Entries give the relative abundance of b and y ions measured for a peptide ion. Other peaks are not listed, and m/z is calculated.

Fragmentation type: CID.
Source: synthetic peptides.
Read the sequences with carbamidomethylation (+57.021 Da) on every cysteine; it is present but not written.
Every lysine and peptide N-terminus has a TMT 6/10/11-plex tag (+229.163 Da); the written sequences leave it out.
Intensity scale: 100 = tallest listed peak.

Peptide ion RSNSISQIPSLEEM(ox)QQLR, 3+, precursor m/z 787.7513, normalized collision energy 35
394.235 2 b5^2
416.262 2 y3
437.751 5 b6^2
501.780 69 b7^2
544.320 33 y4
558.322 100 b8^2
606.849 7 b9^2
623.808 43 y10^2
650.365 12 b10^2
680.350 5 y11^2
691.356 7 y5
706.907 10 b11^2
771.428 17 b12^2
820.398 10 y6
835.949 12 b13^2
874.494 5 b6
949.441 12 y7
973.496 2 b15^2
1002.553 19 b7
1037.526 5 b16^2
1062.525 7 y8
1094.068 5 b17^2
1115.637 36 b8
1149.557 7 y9
1246.610 55 y10

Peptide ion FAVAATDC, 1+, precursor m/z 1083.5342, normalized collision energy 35
377.239 14 b1
448.276 31 b2
547.344 50 b3
618.381 53 b4
689.418 47 b5
707.303 1 y7
790.466 27 b6
905.493 100 b7

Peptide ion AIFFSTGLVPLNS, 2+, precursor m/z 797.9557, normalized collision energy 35
414.291 2 b2
430.230 57 y4
529.298 5 y5
561.360 1 b3
708.428 2 b4
896.508 1 b6
953.529 1 b7
1066.613 7 b8
1165.682 100 b9
1375.819 2 b11

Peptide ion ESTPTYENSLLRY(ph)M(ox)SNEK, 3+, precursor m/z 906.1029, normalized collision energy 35
310.184 1 y3^2
359.213 35 b1
376.276 71 y1
446.245 30 b2
505.318 24 y2
547.292 59 b3
548.733 15 y6^2
619.361 33 y3
626.783 7 y7^2
644.345 4 b4
683.325 9 y8^2
706.393 48 y4
739.867 16 y9^2
745.393 17 b5
783.383 26 y10^2
810.925 49 b12^2
840.405 82 y11^2
908.456 8 b6
932.440 28 b13^2
986.458 13 y13^2
1005.958 23 b14^2
1036.982 17 y14^2
1037.499 84 b7
1049.474 10 b15^2
1085.508 31 y15^2
1096.458 12 y6
1106.495 28 b16^2
1136.032 21 y16^2
1151.542 30 b8
1171.016 100 b17^2
1179.548 47 y17^2
1238.574 27 b9
1252.559 7 y7
1351.658 13 b10
1365.644 1 y8
1464.742 15 b11
1478.728 2 y9
1565.760 1 y10

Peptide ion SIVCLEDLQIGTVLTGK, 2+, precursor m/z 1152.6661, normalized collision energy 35
376.276 2 y1
430.286 11 b2
433.297 13 y2
529.355 16 b3
534.345 19 y3
629.900 1 y10^2
647.429 26 y4
689.385 18 b4
746.497 14 y5
802.469 13 b5
847.545 12 y6
904.567 85 y7
931.512 30 b6
1017.651 46 y8
1046.539 100 b7
1159.623 15 b8
1258.793 59 y10
1287.682 63 b9
1373.820 28 y11
1400.766 50 b10
1457.787 10 b11
1502.863 22 y12
1558.835 8 b12
1615.947 10 y13
1657.903 5 b13
1770.987 9 b14
1775.977 13 y14
1872.035 6 b15
1875.046 7 y15
1988.130 4 y16

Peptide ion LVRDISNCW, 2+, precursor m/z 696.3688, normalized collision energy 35
205.097 2 y1
343.254 30 b1
357.229 72 b4^2
365.128 28 y2
413.771 15 b5^2
442.323 22 b2
457.287 13 b6^2
475.711 11 y7^2
479.171 9 y3
514.309 28 b7^2
566.203 7 y4
594.324 83 b8^2
598.424 15 b3
679.287 26 y5
713.451 100 b4
826.535 20 b5
913.567 15 b6
950.415 17 y7
1027.610 35 b7
1049.483 39 y8
1187.640 7 b8

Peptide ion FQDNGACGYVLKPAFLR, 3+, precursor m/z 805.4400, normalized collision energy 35
288.203 2 y2
377.239 10 b1
435.271 2 y3
480.813 7 y6^2
505.297 14 b2
506.309 6 y4
537.355 10 y7^2
586.889 22 y8^2
603.361 54 y5
620.324 56 b3
668.421 9 y9^2
696.932 13 y10^2
734.367 6 b4
776.947 13 y11^2
791.389 14 b5
812.466 3 y12^2
840.977 5 y13^2
862.426 15 b6
897.998 100 y14^2
906.479 69 b12^2
955.006 3 b13^2
955.511 17 y15^2
960.619 15 y6
990.524 8 b14^2
1019.541 11 y16^2
1022.456 6 b7
1064.058 16 b15^2
1073.703 18 y7
1079.478 12 b8
1120.601 42 b16^2
1172.772 9 y8
1242.541 8 b9
1335.835 3 y9
1341.609 5 b10
1392.856 3 y10
1454.694 7 b11
1552.887 2 y11

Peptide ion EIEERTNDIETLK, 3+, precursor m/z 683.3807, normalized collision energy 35
359.213 5 b1
376.276 10 y1
443.745 5 b5^2
472.297 5 b2
489.360 7 y2
551.291 7 b7^2
590.407 17 y3
601.339 25 b3
608.804 100 b8^2
659.880 10 y9^2
665.346 5 b9^2
719.450 11 y4
724.401 38 y10^2
730.382 22 b4
780.391 3 b11^2
788.923 3 y11^2
832.534 43 y5
836.933 3 b12^2
845.465 12 y12^2
947.561 29 y6
1061.604 2 y7
1162.652 2 y8
1216.601 2 b8

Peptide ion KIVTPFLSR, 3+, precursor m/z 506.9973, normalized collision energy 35
175.119 12 y1
188.121 1 y3^2
262.151 2 y2
294.218 34 b1^2
310.182 4 y5^2
350.760 56 b2^2
375.235 3 y3
400.294 76 b3^2
450.818 75 b4^2
522.303 5 y4
572.878 100 b6^2
587.428 3 b1
619.356 39 y5
629.420 40 b7^2
672.936 35 b8^2
700.512 2 b2
720.404 33 y6
799.581 4 b3
819.472 16 y7
900.628 6 b4
932.556 11 y8
1144.749 1 b6

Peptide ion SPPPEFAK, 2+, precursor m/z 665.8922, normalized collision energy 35
317.202 31 b1
376.276 8 y1
410.742 10 y5^2
447.313 7 y2
459.268 39 y6^2
507.795 100 y7^2
594.381 18 y3
723.424 3 y4
737.403 6 b5
820.477 21 y5
884.472 3 b6
917.529 16 y6
955.509 3 b7
1014.582 82 y7

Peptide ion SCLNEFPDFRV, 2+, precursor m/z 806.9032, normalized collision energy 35
317.202 2 b1
421.256 81 y3
477.233 2 b2
590.317 4 b3
633.336 5 y5
704.360 7 b4
748.364 14 b10^2
780.404 16 y6
833.402 26 b5
909.446 2 y7
980.471 23 b6
1023.489 3 y8
1136.573 2 y9
1192.551 100 b8
1296.604 2 y10
1339.619 2 b9